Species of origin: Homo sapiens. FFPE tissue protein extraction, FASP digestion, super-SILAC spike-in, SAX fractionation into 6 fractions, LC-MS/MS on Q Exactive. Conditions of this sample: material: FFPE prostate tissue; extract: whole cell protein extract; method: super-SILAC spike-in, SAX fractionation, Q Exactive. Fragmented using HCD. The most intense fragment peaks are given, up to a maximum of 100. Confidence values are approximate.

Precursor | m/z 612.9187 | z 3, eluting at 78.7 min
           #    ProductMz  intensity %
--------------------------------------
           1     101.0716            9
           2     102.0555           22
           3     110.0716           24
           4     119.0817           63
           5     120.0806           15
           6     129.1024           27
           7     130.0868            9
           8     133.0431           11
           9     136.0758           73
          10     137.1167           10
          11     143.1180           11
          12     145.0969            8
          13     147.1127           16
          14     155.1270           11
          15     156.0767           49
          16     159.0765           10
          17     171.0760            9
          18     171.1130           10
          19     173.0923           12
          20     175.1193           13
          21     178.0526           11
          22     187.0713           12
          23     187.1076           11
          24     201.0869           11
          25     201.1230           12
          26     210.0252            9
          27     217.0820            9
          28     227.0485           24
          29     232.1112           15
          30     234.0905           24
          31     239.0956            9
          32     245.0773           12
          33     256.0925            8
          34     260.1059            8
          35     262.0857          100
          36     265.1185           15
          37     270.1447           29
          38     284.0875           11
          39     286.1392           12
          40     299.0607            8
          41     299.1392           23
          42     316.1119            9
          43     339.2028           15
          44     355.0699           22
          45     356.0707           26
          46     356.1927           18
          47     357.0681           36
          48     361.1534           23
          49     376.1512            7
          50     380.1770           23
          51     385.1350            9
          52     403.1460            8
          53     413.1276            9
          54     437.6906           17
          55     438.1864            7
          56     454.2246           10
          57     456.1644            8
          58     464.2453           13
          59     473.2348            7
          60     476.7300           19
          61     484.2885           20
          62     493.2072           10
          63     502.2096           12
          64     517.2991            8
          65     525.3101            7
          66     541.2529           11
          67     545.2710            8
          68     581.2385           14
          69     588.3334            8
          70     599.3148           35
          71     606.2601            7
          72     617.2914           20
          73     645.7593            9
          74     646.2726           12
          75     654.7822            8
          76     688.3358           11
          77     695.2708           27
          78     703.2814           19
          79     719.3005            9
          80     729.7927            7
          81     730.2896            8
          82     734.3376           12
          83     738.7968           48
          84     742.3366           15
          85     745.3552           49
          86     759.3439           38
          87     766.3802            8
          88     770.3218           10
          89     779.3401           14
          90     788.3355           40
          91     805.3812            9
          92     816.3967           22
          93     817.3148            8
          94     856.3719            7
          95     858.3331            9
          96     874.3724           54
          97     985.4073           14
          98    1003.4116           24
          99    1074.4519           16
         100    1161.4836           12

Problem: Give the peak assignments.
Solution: [(102.0555, "Imm-E"), (110.0716, "Imm-H"), (133.0431, "Imm-C(cam)"), (156.0767, "y1"), (234.0905, "a2"), (262.0857, "b2"), (286.1392, "int(VAD)"), (316.1119, "int(ADE)"), (356.1927, "y3"), (361.1534, "b3"), (380.1770, "y6^2"), (403.1460, "int(ADES)"), (437.6906, "y7^2"), (484.2885, "y4"), (493.2072, "y8-H2O^2"), (502.2096, "y8^2"), (581.2385, "y10^2"), (599.3148, "y5"), (645.7593, "y11^2"), (703.2814, "y12^2"), (729.7927, "y13-H2O^2"), (730.2896, "y13-NH3^2"), (738.7968, "y13^2"), (759.3439, "y6"), (788.3355, "y14^2"), (874.3724, "y7"), (985.4073, "y8-H2O"), (1003.4116, "y8"), (1074.4519, "y9"), (1161.4836, "y10")]

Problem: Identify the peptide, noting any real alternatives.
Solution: TC(cam)VADESAEN(deam)C(cam)DKSLH - 0.99

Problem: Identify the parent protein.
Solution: Albumin (ALB, P02768), residues 76 to 91.

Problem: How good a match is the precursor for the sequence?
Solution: Theoretical m/z 612.9173; mass error +2.2 ppm.

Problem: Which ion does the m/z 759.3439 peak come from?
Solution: The identity of the m/z 759.3439 peak is y6: the last 6 residues (CDKSLH), charge 1+.